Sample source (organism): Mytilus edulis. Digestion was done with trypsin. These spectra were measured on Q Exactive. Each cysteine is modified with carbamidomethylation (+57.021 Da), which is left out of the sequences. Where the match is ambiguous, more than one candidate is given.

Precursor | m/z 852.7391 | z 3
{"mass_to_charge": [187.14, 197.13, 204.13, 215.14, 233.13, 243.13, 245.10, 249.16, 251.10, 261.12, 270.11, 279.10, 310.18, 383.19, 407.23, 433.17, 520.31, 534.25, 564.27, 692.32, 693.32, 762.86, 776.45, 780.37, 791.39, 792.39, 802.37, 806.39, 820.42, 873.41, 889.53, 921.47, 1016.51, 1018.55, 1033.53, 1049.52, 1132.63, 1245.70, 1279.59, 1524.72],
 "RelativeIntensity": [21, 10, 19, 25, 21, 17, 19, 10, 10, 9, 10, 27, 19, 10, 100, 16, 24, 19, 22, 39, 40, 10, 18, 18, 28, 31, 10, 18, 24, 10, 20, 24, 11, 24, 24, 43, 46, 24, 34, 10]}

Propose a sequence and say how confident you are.
YDATLIEINPM[Oxidation]TEGATGQDIPYK
Reliability: probable
Not ruled out: none close

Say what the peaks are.
407.23 y3 | 1049.52 y10 | 279.10 b2 | 215.14 internal TL | 921.47 y8 | 520.31 y4 | 820.42 y7 | 564.27 b5 | 233.13 internal PY-CO | 187.14 internal TL-CO | 310.18 y2 | 245.10 internal PM[Oxidation] | 806.39 b7 | 243.13 internal IE | 433.17 b4-H2O | 197.13 internal TL-H2O | 251.10 a2 | 261.12 internal PY